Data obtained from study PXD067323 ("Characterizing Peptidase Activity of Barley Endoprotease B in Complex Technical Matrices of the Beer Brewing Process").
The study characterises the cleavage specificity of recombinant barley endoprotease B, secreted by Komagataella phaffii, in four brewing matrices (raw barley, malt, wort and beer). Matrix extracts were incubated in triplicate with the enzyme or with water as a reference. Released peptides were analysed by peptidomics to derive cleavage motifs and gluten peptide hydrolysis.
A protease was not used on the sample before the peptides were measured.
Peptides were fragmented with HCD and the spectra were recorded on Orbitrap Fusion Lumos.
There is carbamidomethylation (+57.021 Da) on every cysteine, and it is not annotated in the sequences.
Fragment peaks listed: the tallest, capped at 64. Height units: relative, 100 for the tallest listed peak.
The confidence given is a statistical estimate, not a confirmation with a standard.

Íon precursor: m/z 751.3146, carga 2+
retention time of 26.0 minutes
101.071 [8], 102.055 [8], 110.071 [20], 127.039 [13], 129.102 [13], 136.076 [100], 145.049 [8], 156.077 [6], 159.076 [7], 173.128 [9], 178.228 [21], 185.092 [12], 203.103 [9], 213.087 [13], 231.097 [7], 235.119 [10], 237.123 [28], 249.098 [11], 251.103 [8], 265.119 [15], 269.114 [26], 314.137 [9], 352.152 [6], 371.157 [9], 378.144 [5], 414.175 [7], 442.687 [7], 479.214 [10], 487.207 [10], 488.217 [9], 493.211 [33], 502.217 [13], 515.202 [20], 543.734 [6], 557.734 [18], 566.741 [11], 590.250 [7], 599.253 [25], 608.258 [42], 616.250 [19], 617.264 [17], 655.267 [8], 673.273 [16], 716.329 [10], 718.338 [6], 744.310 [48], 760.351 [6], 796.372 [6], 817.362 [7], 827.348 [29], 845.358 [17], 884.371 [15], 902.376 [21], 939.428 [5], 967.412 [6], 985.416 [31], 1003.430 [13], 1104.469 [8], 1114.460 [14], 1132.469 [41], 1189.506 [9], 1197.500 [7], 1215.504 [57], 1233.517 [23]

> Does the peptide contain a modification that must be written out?
The answer is yes: cyclisation to pyroglutamate on the N-terminus.

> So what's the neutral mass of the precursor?
1500.615 Da [(m/z − 1.00728) × 2].

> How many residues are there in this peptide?
Residue count: 14.

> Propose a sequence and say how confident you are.
(-17.03)-QHEHTGATGTETYS, 99%

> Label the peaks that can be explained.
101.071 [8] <imm(Q)>, 102.055 [8] <imm(E)>, 110.071 [20] <imm(H)>, 127.039 [13] <n/a>, 129.102 [13] <n/a>, 136.076 [100] <imm(Y)>, 145.049 [8] <n/a>, 156.077 [6] <n/a>, 159.076 [7] <int. TG>, 173.128 [9] <n/a>, 178.228 [21] <n/a>, 185.092 [12] <n/a>, 203.103 [9] <int. TE-CO>, 213.087 [13] <int. TE-H2O>, 231.097 [7] <int. TE>, 235.119 [10] <n/a>, 237.123 [28] <int. TY-CO>, 249.098 [11] <b2>, 251.103 [8] <y2-H2O>, 265.119 [15] <int. TY>, 269.114 [26] <y2>, 314.137 [9] <n/a>, 352.152 [6] <y3-H2O>, 371.157 [9] <n/a>, 378.144 [5] <b3>, 414.175 [7] <b8-H2O^2>, 442.687 [7] <b9-H2O^2>, 479.214 [10] <n/a>, 487.207 [10] <a4>, 488.217 [9] <n/a>, 493.211 [33] <b10-H2O^2>, 502.217 [13] <b10^2>, 515.202 [20] <b4>, 543.734 [6] <n/a>, 557.734 [18] <b11-H2O^2>, 566.741 [11] <b11^2>, 590.250 [7] <n/a>, 599.253 [25] <n/a>, 608.258 [42] <b12-H2O^2>, 616.250 [19] <b5>, 617.264 [17] <b12^2>, 655.267 [8] <b6-H2O>, 673.273 [16] <b6>, 716.329 [10] <n/a>, 718.338 [6] <n/a>, 744.310 [48] <b7>, 760.351 [6] <n/a>, 796.372 [6] <n/a>, 817.362 [7] <a8>, 827.348 [29] <b8-H2O>, 845.358 [17] <b8>, 884.371 [15] <b9-H2O>, 902.376 [21] <b9>, 939.428 [5] <n/a>, 967.412 [6] <n/a>, 985.416 [31] <b10-H2O>, 1003.430 [13] <b10>, 1104.469 [8] <a11>, 1114.460 [14] <b11-H2O>, 1132.469 [41] <b11>, 1189.506 [9] <n/a>, 1197.500 [7] <n/a>, 1215.504 [57] <b12-H2O>, 1233.517 [23] <b12>

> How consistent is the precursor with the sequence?
Expected m/z 751.3131; deviation +2.0 ppm.

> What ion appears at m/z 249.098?
Identity of m/z 249.098: b2 - the first 2 residues (QH), charge 1+.

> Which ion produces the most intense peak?
m/z 136.076 is identified as imm(Y), representing the immonium ion of tyrosine.